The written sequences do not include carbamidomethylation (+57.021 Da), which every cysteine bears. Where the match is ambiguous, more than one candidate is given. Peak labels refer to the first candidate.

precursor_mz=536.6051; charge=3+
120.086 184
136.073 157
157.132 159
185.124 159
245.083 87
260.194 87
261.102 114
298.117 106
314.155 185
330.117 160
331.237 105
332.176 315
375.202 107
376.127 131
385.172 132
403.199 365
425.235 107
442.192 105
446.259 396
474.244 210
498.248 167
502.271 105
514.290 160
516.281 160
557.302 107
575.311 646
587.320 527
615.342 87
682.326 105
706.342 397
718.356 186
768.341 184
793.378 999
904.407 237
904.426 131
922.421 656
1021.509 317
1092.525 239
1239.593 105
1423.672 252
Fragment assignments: y2+ (260.194) | y3+ (331.237) | y4+ (446.259) | y5+ (575.311) | y6+ (706.342) | y7+ (793.378) | y8+ (922.421) | y10+ (1092.525) | y11+ (1239.593) | y13+ (1423.672) | b5+ (516.281) | b6+ (587.320) | y5-H2O+ (557.302) | y8-H2O+ (904.407) | a2+ (157.132) | internal-APSF (403.199)
Putative peptide: IAPSFAVESMEDALK
Est. probability: 99%
Other candidates: none found
Mods: none; Molecular formula: C71H114N16O24S; Theoretical neutral mass: 1606.7913 Da; Precursor mass error: +1.4 ppm; Matched intensity: 59%; Cleavages seen: 11 of 14

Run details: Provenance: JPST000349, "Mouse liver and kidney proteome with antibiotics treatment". The biological material was derived from Mus musculus. The peptides come from proteins digested with trypsin. Spectrometer: TripleTOF 5600.